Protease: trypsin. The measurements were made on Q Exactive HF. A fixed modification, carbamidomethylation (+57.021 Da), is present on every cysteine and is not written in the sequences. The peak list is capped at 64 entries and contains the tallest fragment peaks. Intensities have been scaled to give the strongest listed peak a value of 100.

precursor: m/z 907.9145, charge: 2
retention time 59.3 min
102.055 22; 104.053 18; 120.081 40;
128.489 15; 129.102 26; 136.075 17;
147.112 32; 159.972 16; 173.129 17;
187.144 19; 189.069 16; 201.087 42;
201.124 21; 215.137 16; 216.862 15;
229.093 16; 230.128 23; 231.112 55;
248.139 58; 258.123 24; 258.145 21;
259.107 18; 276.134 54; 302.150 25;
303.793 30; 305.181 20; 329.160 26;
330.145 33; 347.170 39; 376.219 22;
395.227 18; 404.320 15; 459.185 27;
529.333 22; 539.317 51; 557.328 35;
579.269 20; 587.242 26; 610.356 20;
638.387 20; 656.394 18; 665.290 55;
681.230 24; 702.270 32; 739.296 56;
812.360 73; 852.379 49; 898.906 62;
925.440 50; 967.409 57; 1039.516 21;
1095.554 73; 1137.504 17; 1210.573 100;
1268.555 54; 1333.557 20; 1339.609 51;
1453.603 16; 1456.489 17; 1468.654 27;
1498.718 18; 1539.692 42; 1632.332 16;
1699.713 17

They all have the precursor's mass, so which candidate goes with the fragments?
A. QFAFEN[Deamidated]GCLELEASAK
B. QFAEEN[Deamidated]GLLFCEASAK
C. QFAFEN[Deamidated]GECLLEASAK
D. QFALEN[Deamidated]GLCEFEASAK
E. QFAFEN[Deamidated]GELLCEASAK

B, peptide QFAEEN[Deamidated]GLLFCEASAK.

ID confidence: 98%
Interpreted peaks:
* 102.055 = imm. E
* 120.081 = imm. F
* 129.102 = y1-H2O
* 147.112 = y1
* 201.087 = int AE
* 201.124 = y2-NH3
* 248.139 = a2
* 258.123 = b2-H2O
* 259.107 = b2-NH3
* 276.134 = b2
* 305.181 = y3
* 329.160 = b3-H2O
* 330.145 = b3-NH3
* 347.170 = b3
* 376.219 = y4
* 459.185 = b4-NH3
* 587.242 = b5-H2O
* 665.290 = y6
* 702.270 = b6-H2O
* 812.360 = y7
* 898.906 = parent-H2O²⁺
* 925.440 = y8
* 1095.554 = y10
* 1210.573 = y11
* 1339.609 = y12
* 1468.654 = y13
* 1539.692 = y14